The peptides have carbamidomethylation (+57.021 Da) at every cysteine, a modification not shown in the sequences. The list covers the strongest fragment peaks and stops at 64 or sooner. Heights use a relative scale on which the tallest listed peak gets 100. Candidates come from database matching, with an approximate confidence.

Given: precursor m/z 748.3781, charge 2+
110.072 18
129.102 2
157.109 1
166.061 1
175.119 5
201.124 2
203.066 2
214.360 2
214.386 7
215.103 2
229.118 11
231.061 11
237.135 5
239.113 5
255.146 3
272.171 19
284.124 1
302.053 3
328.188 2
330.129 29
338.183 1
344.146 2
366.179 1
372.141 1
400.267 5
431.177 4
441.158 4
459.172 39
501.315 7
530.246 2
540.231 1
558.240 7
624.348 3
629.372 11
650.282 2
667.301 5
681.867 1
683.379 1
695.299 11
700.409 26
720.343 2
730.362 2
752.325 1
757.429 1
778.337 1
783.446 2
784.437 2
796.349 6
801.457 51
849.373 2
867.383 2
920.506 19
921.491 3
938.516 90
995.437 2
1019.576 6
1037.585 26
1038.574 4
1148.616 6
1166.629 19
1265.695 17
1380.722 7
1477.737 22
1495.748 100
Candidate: DDVEVHTAQTKPR
Est. probability: 99%
PTMs: none
Formula: C62H102N20O23
Calculated mass: 1494.7427 Da
Share of listed intensity explained: 92%
Bond coverage: 12 of 12
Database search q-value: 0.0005
Neutral mass: 1494.742 Da
Peptide ends: one end was not made by the enzyme
Peak annotations: y1 175.12 | y2 272.17 | y3 400.27 | y4 501.32 | y5 629.37 | y6 700.41 | y7 801.46 | y8 938.52 | y9 1037.59 | y10 1166.63 | y11 1265.70 | y12 1380.72 | b2 231.06 | b3 330.13 | b4 459.17 | b5 558.24 | b6 695.30 | b7 796.35 | b8 867.38 | b9 995.44 | y1-H2O 157.11 | y2-NH3 255.15 | y6-NH3 683.38 | y7-H2O 783.45 | y7-NH3 784.44 | y8-H2O 920.51 | y8-NH3 921.49 | y9-H2O 1019.58 | y10-H2O 1148.62 | y11-H2O²⁺ 624.35 | b4-H2O 441.16 | b5-H2O 540.23 | b7-H2O 778.34 | b8-H2O 849.37 | a2 203.07 | a4 431.18 | a5 530.25 | a6 667.30 | p 1495.75 | int(VE-CO) 201.12 | int(DV) 215.10 | int(VE) 229.12 | int(VH) 237.14 | int(HT) 239.11 | int(VEV) 328.19 | int(VHT) 338.18 | int(DVE) 344.15 | int(EVH) 366.18 | immonium H 110.07

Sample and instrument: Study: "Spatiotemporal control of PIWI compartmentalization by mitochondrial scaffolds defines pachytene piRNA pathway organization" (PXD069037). In terms of species, the sample is from Mus musculus. Recorded for this sample: material: testis; genotype: wild type; time: adult; extract: immunoprecipitate. The enzyme used for digestion was trypsin. Mass spectrometer used: Q Exactive. Fragments with a clear isotope pattern were recalculated as singly charged ions.